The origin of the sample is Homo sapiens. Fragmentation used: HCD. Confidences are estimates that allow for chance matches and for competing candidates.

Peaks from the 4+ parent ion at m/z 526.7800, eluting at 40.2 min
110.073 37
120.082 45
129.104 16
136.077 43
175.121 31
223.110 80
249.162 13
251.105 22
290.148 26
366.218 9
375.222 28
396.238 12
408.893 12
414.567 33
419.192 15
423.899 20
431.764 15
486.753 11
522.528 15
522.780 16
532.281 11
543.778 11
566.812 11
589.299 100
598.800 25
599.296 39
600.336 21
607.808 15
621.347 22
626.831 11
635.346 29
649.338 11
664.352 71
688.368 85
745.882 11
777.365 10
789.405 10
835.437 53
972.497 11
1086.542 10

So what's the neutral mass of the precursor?
That works out to 2103.091 Da: (m/z − 1.00728) × 4.

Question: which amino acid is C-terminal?
Arginine [R].

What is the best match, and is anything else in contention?
* RKLESYLQNHFVGLEDR (prob. 0.90)

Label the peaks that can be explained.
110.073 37 imm(H)
120.082 45 imm(F)
129.104 16 ?
136.077 43 imm(Y)
175.121 31 y1
223.110 80 SY-CO internal
249.162 13 ?
251.105 22 SY internal
290.148 26 y2
366.218 9 ?
375.222 28 ?
396.238 12 ?
408.893 12 ?
414.567 33 ?
419.192 15 y3
423.899 20 b10+++
431.764 15 ?
486.753 11 y8++
522.528 15 parent-NH3++++
522.780 16 parent-NH3++++ 13C
532.281 11 y4
543.778 11 y9++
566.812 11 b9++
589.299 100 y5
598.800 25 y10-H2O++
599.296 39 y10-NH3++
600.336 21 ?
607.808 15 y10++
621.347 22 ?
626.831 11 b10-NH3++
635.346 29 b10++
649.338 11 ?
664.352 71 y11++
688.368 85 y6
745.882 11 y12++
777.365 10 ?
789.405 10 ?
835.437 53 y7
972.497 11 y8
1086.542 10 y9

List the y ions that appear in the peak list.
y1, y2, y3, y4, y5, y6, y7, y8, y9, y10, y11 and y12.

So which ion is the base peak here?
Peak m/z 589.299 -> y5: the last 5 residues (GLEDR), charge 1+.

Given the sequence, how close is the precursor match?
Theoretical m/z 526.7788; mass error +2.3 ppm.

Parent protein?
Terminal nucleotidyltransferase 5A (TENT5A, Q96IP4), residues 334 to 350.